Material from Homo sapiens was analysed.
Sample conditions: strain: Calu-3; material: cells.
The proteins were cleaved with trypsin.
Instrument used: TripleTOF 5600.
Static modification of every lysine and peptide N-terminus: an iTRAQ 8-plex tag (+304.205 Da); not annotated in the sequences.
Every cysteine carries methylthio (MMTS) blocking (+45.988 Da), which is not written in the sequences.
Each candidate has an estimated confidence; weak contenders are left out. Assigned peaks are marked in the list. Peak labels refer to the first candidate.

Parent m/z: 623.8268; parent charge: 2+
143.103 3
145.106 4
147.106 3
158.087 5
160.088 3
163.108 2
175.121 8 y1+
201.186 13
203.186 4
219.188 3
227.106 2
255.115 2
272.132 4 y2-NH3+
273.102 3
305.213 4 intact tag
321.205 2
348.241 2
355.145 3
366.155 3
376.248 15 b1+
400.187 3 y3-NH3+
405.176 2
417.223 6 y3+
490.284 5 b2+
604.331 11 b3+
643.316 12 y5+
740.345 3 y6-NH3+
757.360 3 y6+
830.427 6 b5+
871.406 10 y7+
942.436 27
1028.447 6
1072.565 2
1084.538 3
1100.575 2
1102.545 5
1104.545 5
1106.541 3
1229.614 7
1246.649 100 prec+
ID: ANNPEQNR, high, 99%
Modifications: only the fixed ones; Elemental formula: C43[13C]7H83N18[15N]O18; Calculated monoisotopic mass: 1245.6369 Da; Precursor error: +1.7 ppm; Explained intensity: 61%; Backbone bonds with an ion: 5 of 7; Protein: Staphylococcal nuclease domain-containing protein 1 (SND1, Q7KZF4); Residues: 141-148; Organism: Homo sapiens; Precursor neutral mass: 1245.639 Da; Residues the ladder does not order: P4-E5, Q6-N7